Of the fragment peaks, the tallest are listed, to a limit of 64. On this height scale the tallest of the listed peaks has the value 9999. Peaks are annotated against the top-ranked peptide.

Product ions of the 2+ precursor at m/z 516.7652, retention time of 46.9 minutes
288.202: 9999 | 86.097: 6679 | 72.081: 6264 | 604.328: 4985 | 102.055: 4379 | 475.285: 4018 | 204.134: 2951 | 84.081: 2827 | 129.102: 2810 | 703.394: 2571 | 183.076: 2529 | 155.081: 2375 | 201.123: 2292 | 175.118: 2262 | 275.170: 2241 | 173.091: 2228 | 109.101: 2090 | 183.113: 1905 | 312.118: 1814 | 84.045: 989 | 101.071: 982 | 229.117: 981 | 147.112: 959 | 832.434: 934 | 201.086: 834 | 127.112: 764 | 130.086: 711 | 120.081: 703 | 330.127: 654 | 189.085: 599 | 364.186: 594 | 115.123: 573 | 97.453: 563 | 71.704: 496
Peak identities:
147.11,y1
204.13,y2
275.17,y3
475.29,y5
604.33,y6
703.39,y7
832.43,y8
201.09,b2
330.13,b3
129.10,y1-H2O
130.09,y1-NH3
183.08,b2-H2O
312.12,b3-H2O
102.06,a1
173.09,a2
183.11,int SL-H2O
201.12,int SL
229.12,int EV
72.08,imm(V)
84.05,imm(E-H2O)
84.08,imm(K-NH3)
86.10,imm(L/I)
Best candidate: EAEVESLAGK
Estimated probability: 0.99
Next best: none in contention
Molecular formula: C43H73N11O18
Monoisotopic mass: 1031.5135 Da
Matched intensity: 72%
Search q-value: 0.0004
Protein: Thioredoxin domain-containing protein (CHLRE_02g142351v5, A0A2K3E434)
Taxon: Chlamydomonas reinhardtii
Stretches of unproven order: E1-A2, S6-L7

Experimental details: Sample: Chlamydomonas reinhardtii. Sample details: material: soluble secretome of mating gametes; extract: SDS-PAGE gel slice, tryptic digest. Digestion protease: trypsin. The data come from Orbitrap Fusion.